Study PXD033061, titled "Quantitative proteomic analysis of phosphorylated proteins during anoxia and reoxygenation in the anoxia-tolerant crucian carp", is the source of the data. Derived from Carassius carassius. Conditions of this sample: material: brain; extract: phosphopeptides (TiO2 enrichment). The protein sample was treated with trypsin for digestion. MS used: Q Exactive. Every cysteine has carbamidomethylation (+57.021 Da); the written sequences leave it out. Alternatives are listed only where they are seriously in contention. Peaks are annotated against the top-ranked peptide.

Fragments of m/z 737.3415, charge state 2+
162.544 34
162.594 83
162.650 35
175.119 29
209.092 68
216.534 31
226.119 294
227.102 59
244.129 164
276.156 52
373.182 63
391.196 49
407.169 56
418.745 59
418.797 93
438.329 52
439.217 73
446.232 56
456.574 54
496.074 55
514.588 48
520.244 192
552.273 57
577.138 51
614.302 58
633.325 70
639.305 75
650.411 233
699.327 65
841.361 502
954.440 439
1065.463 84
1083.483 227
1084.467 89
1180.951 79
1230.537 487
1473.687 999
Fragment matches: 276.156 y_2+; 439.217 y_3+; 639.305 y_5+; 841.361 y_7+; 954.440 y_8+; 1083.483 y_9+; 1230.537 y_10+; 244.129 b_2+; 391.196 b_3+; 520.244 b_4+; 633.325 b_5+; 1065.463 y_9-H2O+; 226.119 b_2-H2O+; 227.102 b_2-NH3+; 373.182 b_3-H2O+
Candidates:
#1 DKFEISDEAYEK - 0.99
Mods: none
Chemical formula: C65H96N14O25
Precursor mass error: +0.9 ppm
Matched intensity: 54%
Bond coverage: 7 of 11
Termini: one end was not made by the enzyme